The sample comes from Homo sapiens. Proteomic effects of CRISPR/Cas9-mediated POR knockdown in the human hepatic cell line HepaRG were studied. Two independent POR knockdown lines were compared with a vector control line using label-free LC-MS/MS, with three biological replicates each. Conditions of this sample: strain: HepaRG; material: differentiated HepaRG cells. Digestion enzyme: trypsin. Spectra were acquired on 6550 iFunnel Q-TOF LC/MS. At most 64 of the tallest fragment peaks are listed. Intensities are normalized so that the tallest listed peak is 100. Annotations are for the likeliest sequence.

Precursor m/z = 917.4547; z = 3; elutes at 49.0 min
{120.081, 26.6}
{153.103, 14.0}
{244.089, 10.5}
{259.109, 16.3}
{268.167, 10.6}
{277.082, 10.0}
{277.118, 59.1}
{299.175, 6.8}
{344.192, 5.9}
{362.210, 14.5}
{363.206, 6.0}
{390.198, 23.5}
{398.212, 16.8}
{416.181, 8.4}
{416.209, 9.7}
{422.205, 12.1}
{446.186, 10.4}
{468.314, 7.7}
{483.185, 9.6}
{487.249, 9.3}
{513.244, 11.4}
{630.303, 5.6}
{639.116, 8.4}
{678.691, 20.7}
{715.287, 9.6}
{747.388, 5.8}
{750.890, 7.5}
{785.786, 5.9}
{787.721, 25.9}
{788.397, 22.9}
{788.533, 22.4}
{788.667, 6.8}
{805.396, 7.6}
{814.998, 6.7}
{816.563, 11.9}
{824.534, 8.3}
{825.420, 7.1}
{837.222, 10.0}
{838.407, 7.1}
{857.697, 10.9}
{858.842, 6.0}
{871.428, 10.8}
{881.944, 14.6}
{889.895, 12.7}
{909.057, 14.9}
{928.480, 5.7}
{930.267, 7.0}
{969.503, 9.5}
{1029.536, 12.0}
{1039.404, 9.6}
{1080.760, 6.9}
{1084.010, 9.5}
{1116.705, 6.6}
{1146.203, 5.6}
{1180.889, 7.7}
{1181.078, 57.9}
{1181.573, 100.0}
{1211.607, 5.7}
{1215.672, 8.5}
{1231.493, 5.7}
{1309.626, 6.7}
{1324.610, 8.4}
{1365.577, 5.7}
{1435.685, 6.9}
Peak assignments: 363.206 [y3 +STR], 750.890 [y13++], 881.944 [y15++ +DF], 1181.078 [y21++], 787.721 [y21+++], 277.118 [b2 +[Acetyl]-SF], 390.198 [b3 +I], 487.249 [b4 +P], 259.109 [b2-H2O], 362.210 [a3], 120.081 [immonium F], 1181.573 [y21++ 13C]
Peptide: [Acetyl]-SFIPVAEDSDFPIHNLPYGVFSTR
Chance of being right: 0.90
Next best: none in contention
PTMs: acetylation on the N-terminus
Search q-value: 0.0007
Protein: Fumarylacetoacetase (FAH, P16930)
Species: Homo sapiens
Observed mass: 2749.342 Da
Order not fixed by the main ion series: S1-F2, V5-S9, D10-F11, P12-F21, S22-R24